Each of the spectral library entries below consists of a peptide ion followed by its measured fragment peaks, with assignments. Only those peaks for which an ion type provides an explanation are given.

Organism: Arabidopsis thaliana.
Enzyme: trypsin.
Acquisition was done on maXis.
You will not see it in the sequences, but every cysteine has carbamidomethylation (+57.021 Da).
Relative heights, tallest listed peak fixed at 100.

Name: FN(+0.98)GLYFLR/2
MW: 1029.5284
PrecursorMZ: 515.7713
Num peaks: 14
235.109 50 a2
261.159 30 int(FL)
263.105 79 b2
271.175 21 y2-NH3
286.138 40 int(N(+0.98)GL)
288.205 62 y2
320.122 40 b3
418.242 31 y3-NH3
433.203 22 b4
578.267 19 b5-H2O
581.309 21 y4-NH3
598.327 49 y4
768.440 100 y6
883.466 45 y7
Confidence: 98%

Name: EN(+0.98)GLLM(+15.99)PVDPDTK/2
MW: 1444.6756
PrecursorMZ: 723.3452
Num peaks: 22
248.161 12 y2
284.092 9 b3-H2O
302.100 9 b3
314.135 6 int(PDT)
363.185 6 y3
387.186 17 a4
397.172 40 b4-H2O
415.184 15 b4
459.190 12 int(M(+15.99)PVD)
460.241 79 y4
510.258 33 b5-H2O
528.258 7 b5
575.265 10 y5
611.301 17 b6-CH4SO
657.290 10 b6-H2O
674.337 7 y6
675.300 8 b6
753.386 7 y7-H2O
771.388 100 y7
854.427 12 y8-CH4SO
918.429 31 y8
967.505 9 y9-CH4SO
Confidence: 95%